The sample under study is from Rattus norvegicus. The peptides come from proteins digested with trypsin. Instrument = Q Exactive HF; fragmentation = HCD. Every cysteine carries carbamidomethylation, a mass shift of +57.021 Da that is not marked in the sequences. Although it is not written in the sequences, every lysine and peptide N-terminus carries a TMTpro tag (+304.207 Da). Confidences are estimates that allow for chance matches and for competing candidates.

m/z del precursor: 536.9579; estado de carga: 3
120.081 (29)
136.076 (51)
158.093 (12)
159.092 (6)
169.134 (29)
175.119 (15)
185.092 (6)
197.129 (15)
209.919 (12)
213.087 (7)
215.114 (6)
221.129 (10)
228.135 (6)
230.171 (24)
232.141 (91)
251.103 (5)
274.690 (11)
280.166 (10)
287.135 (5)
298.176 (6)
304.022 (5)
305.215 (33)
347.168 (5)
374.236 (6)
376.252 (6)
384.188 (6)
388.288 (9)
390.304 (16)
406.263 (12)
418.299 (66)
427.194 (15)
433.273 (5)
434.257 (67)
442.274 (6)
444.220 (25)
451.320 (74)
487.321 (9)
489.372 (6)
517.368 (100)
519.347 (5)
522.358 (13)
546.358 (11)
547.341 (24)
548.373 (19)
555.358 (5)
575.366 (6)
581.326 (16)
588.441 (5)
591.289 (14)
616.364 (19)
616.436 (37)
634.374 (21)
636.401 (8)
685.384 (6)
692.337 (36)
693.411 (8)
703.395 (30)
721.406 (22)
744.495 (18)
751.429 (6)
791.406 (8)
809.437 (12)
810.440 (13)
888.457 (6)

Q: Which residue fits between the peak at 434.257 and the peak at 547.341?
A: The difference is 113.084, which corresponds to leucine or isoleucine (L/I), residue mass 113.084.

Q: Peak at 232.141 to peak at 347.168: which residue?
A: The peaks are 115.027 apart, matching aspartate (D) with residue mass 115.027.

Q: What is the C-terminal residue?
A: Arginine, R.

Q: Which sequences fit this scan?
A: ELSSPVTFPDGR [0.99]

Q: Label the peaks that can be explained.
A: {"imm(F)": 120.08, "y1-17": 158.09, "y1": 175.12, "y2-17": 215.11, "y2": 232.14, "int PVT-18": 280.17, "int PVT": 298.18, "tag ion": 305.22, "y3": 347.17, "a1": 406.26, "y4-17": 427.19, "b1": 434.26, "y4": 444.22, "a2": 519.35, "b2": 547.34, "y5": 591.29, "b3-18": 616.36, "b3": 634.37, "y6": 692.34, "a4": 693.41, "b4-18": 703.40, "b4": 721.41, "y7": 791.41, "y8": 888.46}

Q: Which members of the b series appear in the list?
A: b1, b2, b3 and b4.

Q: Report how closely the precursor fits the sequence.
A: Compared with the calculated m/z (536.9566), the error amounts to +2.4 ppm.

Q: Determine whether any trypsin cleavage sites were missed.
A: Zero missed sites.